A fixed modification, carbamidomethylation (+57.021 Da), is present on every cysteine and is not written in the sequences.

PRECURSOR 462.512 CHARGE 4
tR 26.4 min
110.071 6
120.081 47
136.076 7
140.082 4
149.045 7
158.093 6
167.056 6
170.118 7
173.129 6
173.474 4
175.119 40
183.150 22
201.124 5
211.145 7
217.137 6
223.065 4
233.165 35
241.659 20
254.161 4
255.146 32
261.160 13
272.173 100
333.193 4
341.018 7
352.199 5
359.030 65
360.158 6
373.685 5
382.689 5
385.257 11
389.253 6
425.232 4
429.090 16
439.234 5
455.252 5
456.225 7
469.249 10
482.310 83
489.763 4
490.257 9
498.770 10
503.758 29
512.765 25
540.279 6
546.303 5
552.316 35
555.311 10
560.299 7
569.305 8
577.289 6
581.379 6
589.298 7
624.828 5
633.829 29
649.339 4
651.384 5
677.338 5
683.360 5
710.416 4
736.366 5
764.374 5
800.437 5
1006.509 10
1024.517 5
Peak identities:
y1	175.119
y2	272.173
y3	385.257
y4	482.310
y4(2+)	241.659
y5	581.379
y6	710.416
b2	261.160
b6	800.437
b7(2+)	469.249
b8	1024.517
b8(2+)	512.765
b9(2+)	569.305
b10(2+)	633.829
b11(2+)	683.360
y1-NH3	158.093
y2-H2O	254.161
y2-NH3	255.146
b8-H2O	1006.509
b8-H2O(2+)	503.758
b9-H2O(2+)	560.299
b10-H2O(2+)	624.828
a2	233.165
internal SI-CO	173.129
internal PI-CO	183.150
internal SI	201.124
internal PI	211.145
internal HK(hib)	352.199
internal K(hib)HS	439.234
internal STHK(hib)	540.279
internal K(hib)HSI	552.316
imm. H	110.071
imm. F	120.081
Best match: LFSTHK(hib)HSIEVPIPR
Confidence in the match: 85%
Also possible: n/a
Theoretical neutral mass: 1846.0101 Da; Intensity explained: 72%; Source protein: Contactin-1 (Cntn1, P12960); Neutral mass: 1846.019 Da

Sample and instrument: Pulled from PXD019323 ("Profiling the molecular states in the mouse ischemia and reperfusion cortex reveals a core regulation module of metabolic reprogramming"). Derived from Mus musculus. The protease here was trypsin. Instrument and fragmentation method: Q Exactive Plus, HCD.